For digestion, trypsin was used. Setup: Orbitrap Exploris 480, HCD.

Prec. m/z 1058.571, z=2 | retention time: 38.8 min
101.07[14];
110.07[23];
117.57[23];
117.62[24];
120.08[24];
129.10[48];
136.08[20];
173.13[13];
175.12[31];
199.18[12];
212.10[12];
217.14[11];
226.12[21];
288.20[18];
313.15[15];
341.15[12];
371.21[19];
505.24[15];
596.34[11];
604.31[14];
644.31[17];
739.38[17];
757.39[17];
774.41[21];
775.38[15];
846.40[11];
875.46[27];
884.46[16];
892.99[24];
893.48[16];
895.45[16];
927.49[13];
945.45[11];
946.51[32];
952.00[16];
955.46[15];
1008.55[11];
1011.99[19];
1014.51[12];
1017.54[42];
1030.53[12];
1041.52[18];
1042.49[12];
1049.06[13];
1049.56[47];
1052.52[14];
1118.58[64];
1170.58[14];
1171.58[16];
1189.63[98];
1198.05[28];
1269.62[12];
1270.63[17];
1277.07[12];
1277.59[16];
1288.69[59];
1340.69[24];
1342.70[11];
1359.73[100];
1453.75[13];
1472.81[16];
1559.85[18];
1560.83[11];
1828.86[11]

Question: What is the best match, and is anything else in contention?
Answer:
#1 MISPQSIAVATAATGLVGSEGR (confidence 90%)

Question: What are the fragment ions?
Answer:
ion	m/z
y15	1359.73
y13	1189.63
y12	1118.58
y14	1288.69
precursor-H2O++	1049.56
y11	1017.54
y10	946.51
y1	175.12
y9	875.46
y19++	892.99
internal PQ	226.12
y8	774.41
y17	1559.85
b7	757.39
b7-H2O	739.38
b6	644.31
y19-NH3++	884.46
y16	1472.81
internal SPQ	313.15
y5	505.24
y6	604.31
imm. Q	101.07
b9	927.49
a2	217.14
b14	1342.70
internal PQSIAV	596.34